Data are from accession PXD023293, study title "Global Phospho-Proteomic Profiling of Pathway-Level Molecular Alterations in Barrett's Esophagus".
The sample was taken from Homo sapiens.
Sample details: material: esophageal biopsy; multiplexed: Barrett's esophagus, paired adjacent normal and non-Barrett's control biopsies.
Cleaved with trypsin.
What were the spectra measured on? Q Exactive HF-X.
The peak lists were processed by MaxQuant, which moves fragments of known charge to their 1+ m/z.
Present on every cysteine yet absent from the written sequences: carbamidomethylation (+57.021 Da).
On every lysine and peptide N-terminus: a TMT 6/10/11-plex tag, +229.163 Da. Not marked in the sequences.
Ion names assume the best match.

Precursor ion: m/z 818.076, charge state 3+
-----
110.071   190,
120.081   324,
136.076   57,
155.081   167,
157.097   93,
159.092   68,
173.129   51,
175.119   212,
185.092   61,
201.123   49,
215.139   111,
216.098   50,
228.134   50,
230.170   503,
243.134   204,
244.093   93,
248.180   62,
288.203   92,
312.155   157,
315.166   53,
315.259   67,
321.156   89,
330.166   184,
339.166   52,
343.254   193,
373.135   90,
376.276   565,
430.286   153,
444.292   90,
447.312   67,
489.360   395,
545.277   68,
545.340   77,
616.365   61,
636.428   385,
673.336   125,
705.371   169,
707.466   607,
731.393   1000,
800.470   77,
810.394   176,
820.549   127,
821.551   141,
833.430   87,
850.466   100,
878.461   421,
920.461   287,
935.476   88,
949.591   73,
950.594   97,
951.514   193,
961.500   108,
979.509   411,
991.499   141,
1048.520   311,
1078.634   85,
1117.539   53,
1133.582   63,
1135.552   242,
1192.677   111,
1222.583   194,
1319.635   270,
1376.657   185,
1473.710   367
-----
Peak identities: b4 (731.393); tag ion (230.170); b5 (878.461); b6 (979.509); y15 (1473.710); imm(F) (120.081); y10 (1048.520); y8 (920.461); y13 (1319.635); y11 (1135.552); y1 (175.119); y12 (1222.583); a6 (951.514); b1 (343.254); y14 (1376.657); y6 (705.371); int. PG (155.081); b2 (430.286); y9 (991.499); b6-H2O (961.500); a5 (850.466); int. GV (157.097); y2 (288.203); y4 (444.292); y7 (833.430); y5 (545.340); imm(W) (159.092); a1 (315.259); b8 (1133.582); b3 (616.365); int. PS (185.092); y11-H2O (1117.539); int. PGPS (339.166); int. SQ (216.098)
Best candidate: LSWDFTPGPSSGASQCTGVLR
How sure: 99%
Competing matches: nothing close
Modifications: only the fixed ones | Formula: C104[13C]4H167N28[15N]O34S | Theoretical neutral mass: 2451.2055 Da | Explained intensity: 60% | Cleavages seen: 19 of 20 | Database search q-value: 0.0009 | Protein: Protein KHNYN (KHNYN, O15037) | Location: 142-162 | Taxon: Homo sapiens